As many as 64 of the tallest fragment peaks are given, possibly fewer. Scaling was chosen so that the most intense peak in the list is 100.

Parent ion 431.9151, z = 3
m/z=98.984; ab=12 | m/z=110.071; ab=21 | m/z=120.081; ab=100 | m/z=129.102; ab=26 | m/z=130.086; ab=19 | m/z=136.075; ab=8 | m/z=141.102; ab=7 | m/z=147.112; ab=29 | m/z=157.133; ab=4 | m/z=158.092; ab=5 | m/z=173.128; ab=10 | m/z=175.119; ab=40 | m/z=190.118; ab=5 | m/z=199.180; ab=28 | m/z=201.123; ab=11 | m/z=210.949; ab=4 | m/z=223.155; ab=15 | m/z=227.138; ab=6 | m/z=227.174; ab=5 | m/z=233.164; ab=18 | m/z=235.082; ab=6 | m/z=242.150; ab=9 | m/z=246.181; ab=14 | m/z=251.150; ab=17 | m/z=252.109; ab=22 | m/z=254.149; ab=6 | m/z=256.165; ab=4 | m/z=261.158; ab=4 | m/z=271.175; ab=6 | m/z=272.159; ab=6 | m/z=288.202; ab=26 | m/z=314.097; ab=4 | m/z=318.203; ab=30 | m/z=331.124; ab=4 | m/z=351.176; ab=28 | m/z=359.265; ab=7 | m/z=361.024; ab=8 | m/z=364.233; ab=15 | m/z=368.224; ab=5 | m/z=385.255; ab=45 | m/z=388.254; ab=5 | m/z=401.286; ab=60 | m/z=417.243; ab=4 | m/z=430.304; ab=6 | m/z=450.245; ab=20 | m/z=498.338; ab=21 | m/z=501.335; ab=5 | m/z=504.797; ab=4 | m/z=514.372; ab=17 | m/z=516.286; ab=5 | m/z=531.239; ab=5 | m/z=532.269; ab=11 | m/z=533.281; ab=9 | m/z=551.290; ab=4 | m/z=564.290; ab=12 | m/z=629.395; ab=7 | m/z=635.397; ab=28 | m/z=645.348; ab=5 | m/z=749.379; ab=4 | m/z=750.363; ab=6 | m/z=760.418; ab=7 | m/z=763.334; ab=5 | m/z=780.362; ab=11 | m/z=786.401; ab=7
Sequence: NHVVTNDLLLR, near certain, 99%
PTMs: none
Elemental formula: C56H96N18O17
Theoretical neutral mass: 1292.7201 Da
Precursor mass error: +2.6 ppm
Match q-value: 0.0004
Protein match: Vacuole transporter chaperone complex subunit 5 (VTC5, P38966)
Location: 404-414
Protein's organism: Saccharomyces cerevisiae
Order not fixed by the main ion series: N1-H2
Interpreted peaks:
m/z=98.984; ab=12; assignment=none | m/z=110.071; ab=21; assignment=imm H | m/z=120.081; ab=100; assignment=none | m/z=129.102; ab=26; assignment=none | m/z=130.086; ab=19; assignment=none | m/z=136.075; ab=8; assignment=none | m/z=141.102; ab=7; assignment=none | m/z=147.112; ab=29; assignment=none | m/z=157.133; ab=4; assignment=none | m/z=158.092; ab=5; assignment=y1-NH3+ | m/z=173.128; ab=10; assignment=none | m/z=175.119; ab=40; assignment=y1+ | m/z=190.118; ab=5; assignment=none | m/z=199.180; ab=28; assignment=none | m/z=201.123; ab=11; assignment=none | m/z=210.949; ab=4; assignment=none | m/z=223.155; ab=15; assignment=none | m/z=227.138; ab=6; assignment=none | m/z=227.174; ab=5; assignment=none | m/z=233.164; ab=18; assignment=none | m/z=235.082; ab=6; assignment=b2-NH3+ | m/z=242.150; ab=9; assignment=none | m/z=246.181; ab=14; assignment=none | m/z=251.150; ab=17; assignment=none | m/z=252.109; ab=22; assignment=b2+ | m/z=254.149; ab=6; assignment=none | m/z=256.165; ab=4; assignment=none | m/z=261.158; ab=4; assignment=none | m/z=271.175; ab=6; assignment=y2-NH3+ | m/z=272.159; ab=6; assignment=none | m/z=288.202; ab=26; assignment=y2+ | m/z=314.097; ab=4; assignment=none | m/z=318.203; ab=30; assignment=none | m/z=331.124; ab=4; assignment=TND internal | m/z=351.176; ab=28; assignment=b3+ | m/z=359.265; ab=7; assignment=none | m/z=361.024; ab=8; assignment=none | m/z=364.233; ab=15; assignment=none | m/z=368.224; ab=5; assignment=none | m/z=385.255; ab=45; assignment=none | m/z=388.254; ab=5; assignment=none | m/z=401.286; ab=60; assignment=y3+ | m/z=417.243; ab=4; assignment=none | m/z=430.304; ab=6; assignment=none | m/z=450.245; ab=20; assignment=b4+ | m/z=498.338; ab=21; assignment=none | m/z=501.335; ab=5; assignment=none | m/z=504.797; ab=4; assignment=none | m/z=514.372; ab=17; assignment=y4+ | m/z=516.286; ab=5; assignment=none | m/z=531.239; ab=5; assignment=none | m/z=532.269; ab=11; assignment=none | m/z=533.281; ab=9; assignment=b5-H2O+ | m/z=551.290; ab=4; assignment=b5+ | m/z=564.290; ab=12; assignment=none | m/z=629.395; ab=7; assignment=y5+ | m/z=635.397; ab=28; assignment=none | m/z=645.348; ab=5; assignment=none | m/z=749.379; ab=4; assignment=none | m/z=750.363; ab=6; assignment=none | m/z=760.418; ab=7; assignment=none | m/z=763.334; ab=5; assignment=b7-NH3+ | m/z=780.362; ab=11; assignment=b7+ | m/z=786.401; ab=7; assignment=none

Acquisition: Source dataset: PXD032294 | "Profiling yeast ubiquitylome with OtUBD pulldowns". Taxonomy: Saccharomyces cerevisiae. enzyme=trypsin. Mass spectrometer used: Q Exactive.